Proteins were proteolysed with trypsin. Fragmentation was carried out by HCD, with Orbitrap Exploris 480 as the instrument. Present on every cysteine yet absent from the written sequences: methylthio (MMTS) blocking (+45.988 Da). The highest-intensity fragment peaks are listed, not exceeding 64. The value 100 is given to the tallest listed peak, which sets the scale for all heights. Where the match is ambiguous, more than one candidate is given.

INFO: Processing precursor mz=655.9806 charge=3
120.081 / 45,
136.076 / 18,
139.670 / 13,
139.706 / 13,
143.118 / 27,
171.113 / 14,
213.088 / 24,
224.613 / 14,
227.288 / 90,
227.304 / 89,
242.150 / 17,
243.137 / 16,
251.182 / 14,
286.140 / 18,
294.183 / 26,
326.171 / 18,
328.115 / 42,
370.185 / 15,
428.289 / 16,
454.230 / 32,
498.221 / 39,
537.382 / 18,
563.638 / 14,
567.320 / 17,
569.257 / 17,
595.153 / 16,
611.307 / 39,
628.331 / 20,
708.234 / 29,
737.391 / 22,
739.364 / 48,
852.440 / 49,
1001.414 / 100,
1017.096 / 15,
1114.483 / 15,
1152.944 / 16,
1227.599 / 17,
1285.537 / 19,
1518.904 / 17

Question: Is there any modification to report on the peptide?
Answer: Nope.

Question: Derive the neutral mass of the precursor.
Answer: Evaluating 3 × (m/z − 1.00728) gives 1964.920 Da.

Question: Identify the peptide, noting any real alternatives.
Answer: VADPDIQLICDDTNIFK
Posterior probability: 99%

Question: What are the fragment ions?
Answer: {"294.183": "y(2)", "737.391": "y(6)", "1001.414": "y(8)", "1114.483": "y(9)", "1227.599": "y(10)", "171.113": "b(2)", "286.140": "b(3)", "498.221": "b(5)", "611.307": "b(6)", "739.364": "b(7)", "852.440": "b(8)", "143.118": "a(2)", "213.088": "int(DP)", "242.150": "int(IQ)", "326.171": "int(PDI)", "328.115": "int(DPD)", "454.230": "int(PDIQ)", "120.081": "Imm-F"}

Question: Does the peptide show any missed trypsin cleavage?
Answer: The peptide contains none.